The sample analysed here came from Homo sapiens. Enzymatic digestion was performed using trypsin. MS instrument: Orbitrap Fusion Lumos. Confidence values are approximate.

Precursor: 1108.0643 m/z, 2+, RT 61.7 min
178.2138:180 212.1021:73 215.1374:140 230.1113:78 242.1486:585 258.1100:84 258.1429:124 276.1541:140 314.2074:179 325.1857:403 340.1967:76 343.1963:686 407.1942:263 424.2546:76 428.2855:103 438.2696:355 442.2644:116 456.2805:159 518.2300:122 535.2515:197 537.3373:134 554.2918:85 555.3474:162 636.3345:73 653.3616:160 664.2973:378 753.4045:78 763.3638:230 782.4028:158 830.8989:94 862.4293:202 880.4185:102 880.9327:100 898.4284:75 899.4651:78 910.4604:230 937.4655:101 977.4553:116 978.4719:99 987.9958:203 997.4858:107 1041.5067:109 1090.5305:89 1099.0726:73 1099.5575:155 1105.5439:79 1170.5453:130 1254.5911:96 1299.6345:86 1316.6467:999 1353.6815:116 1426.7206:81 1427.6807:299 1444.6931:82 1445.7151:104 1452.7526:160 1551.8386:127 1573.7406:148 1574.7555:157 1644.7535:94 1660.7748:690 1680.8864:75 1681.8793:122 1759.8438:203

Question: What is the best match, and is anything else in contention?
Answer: LQTLVSEQPNKDVVEQMEK
Confidence: high, 99%

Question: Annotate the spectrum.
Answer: 212.1021 is internal PN, 215.1374 is internal TL, 230.1113 is internal QT, 242.1486 is b2, 258.1429 is y2-H2O, 276.1541 is y2, 314.2074 is internal TLV, 325.1857 is b3-H2O, 340.1967 is internal PNK, 343.1963 is b3, 407.1942 is y3, 428.2855 is a4, 438.2696 is b4-H2O, 442.2644 is internal QTLV, 456.2805 is b4, 518.2300 is y4-NH3, 535.2515 is y4, 537.3373 is b5-H2O, 554.2918 is internal PNKDV, 555.3474 is b5, 653.3616 is internal PNKDVV, 664.2973 is y5, 753.4045 is b7-H2O, 763.3638 is y6, 830.8989 is y14^2, 862.4293 is y7, 880.4185 is y15^2, 899.4651 is b8, 977.4553 is y8, 978.4719 is y17-H2O^2, 1099.0726 is precursor-H2O^2, 1099.5575 is precursor-NH3^2, 1105.5439 is y9, 1299.6345 is y11-NH3, 1316.6467 is y11, 1353.6815 is b12, 1427.6807 is y12-NH3, 1444.6931 is y12, 1452.7526 is b13, 1551.8386 is b14, 1573.7406 is y13, 1574.7555 is y13 13C, 1660.7748 is y14, 1680.8864 is b15, 1681.8793 is b15 13C, 1759.8438 is y15

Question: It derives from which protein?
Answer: Kinectin (KTN1, Q86UP2), residues 717 to 735.

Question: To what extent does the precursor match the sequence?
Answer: The deviation from the calculated m/z of 1108.0674 is -2.8 ppm.